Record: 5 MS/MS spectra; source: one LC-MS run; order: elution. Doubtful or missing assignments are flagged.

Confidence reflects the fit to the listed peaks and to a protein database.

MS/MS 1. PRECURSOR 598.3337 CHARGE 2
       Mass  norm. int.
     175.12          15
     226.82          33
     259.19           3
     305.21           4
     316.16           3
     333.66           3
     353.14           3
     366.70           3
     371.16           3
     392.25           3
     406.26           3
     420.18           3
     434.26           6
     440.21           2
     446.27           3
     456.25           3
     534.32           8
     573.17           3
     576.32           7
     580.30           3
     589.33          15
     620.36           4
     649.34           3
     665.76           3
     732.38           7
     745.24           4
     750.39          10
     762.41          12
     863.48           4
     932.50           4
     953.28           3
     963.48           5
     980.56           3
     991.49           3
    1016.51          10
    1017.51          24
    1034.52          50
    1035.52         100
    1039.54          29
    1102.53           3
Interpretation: [TMTpro]-EQSTLSAR [more likely than not, 75%]
Neutral mass: 1194.653 Da
Peak annotations: [(589.33, "precursor-H2O^2+"), (175.12, "y1"), (762.41, "y7"), (750.39, "b4"), (534.32, "a2"), (732.38, "b4-H2O"), (434.26, "b1"), (863.48, "b5"), (305.21, "whole tag"), (932.50, "b6-H2O"), (446.27, "y4"), (649.34, "b3"), (316.16, "y3-NH3"), (406.26, "a1")]

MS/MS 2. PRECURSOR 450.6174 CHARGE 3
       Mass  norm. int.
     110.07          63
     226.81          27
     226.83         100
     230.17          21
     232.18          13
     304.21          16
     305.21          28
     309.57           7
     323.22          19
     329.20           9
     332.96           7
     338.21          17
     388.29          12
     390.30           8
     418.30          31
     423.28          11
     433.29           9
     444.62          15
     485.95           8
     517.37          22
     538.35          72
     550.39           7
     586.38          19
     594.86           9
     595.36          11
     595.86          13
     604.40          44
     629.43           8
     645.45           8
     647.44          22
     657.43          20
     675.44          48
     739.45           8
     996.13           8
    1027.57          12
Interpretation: [TMTpro]-LVSAHSK[TMTpro] [more likely than not, 80%]
Neutral mass: 1348.830 Da
Peak annotations: [(538.35, "y2"), (110.07, "H immonium"), (675.44, "b4"), (604.40, "b3"), (418.30, "b1"), (305.21, "whole tag"), (517.37, "b2"), (647.44, "a4"), (657.43, "b4-H2O"), (586.38, "b3-H2O"), (338.21, "y3^2+"), (444.62, "precursor-H2O^3+"), (329.20, "y3-H2O^2+"), (390.30, "a1")]

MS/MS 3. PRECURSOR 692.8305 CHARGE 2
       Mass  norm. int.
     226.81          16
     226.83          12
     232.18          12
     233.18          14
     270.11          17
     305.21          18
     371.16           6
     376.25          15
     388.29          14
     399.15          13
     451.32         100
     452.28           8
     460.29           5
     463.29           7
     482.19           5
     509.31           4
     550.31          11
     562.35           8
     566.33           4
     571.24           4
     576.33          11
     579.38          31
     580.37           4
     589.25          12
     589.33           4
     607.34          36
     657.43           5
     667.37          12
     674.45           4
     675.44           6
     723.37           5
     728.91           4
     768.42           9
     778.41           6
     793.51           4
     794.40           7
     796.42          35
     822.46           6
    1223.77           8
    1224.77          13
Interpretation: [TMTpro]-FGGTEPGDETA [highly likely, 85%]
Precursor error: -1.0 ppm
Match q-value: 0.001
Neutral mass: 1383.646 Da
Order not fixed by the main ion series: P6-A11
Peak annotations: [(796.42, "b5"), (305.21, "whole tag"), (589.25, "y6"), (667.37, "b4"), (768.42, "a5"), (452.28, "b1"), (778.41, "b5-H2O"), (509.31, "b2"), (571.24, "y6-H2O"), (566.33, "b3")]

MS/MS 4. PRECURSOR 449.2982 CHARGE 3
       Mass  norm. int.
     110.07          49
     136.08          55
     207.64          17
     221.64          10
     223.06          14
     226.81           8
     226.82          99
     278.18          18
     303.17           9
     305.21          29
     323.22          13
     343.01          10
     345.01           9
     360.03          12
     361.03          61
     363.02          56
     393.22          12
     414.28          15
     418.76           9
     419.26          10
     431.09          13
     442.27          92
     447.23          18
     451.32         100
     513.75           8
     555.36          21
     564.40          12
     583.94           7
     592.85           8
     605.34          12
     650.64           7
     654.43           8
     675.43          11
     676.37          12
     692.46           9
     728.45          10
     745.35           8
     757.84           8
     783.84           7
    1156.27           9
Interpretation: no peptide assigned
Neutral mass: 1344.873 Da

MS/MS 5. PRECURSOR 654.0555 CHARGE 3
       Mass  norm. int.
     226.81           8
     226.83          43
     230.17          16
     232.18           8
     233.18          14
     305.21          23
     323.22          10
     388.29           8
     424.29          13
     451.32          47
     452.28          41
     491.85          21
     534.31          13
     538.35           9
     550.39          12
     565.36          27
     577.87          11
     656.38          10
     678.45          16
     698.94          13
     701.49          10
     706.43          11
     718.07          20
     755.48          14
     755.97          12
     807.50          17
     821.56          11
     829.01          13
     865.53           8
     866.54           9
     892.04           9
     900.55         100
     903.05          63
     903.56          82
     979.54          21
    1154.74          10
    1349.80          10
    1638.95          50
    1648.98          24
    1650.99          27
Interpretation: [TMTpro]-IIGIHGGDPLMTK[TMTpro] [about even, 40%]
Neutral mass: 1959.145 Da
Peak annotations: [(451.32, "y1"), (305.21, "whole tag"), (534.31, "b8^2+"), (701.49, "b4")]
Probably mixed in: [TMTpro]-FLLEGDK[TMTpro]VK[TMTpro]/3 at m/z 654.41, with y2 550.39, b2 565.36, b3 678.45, b4 807.50, b6 979.54, y5 1154.74

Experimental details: Digested with trypsin. Instrument: Orbitrap Fusion Lumos.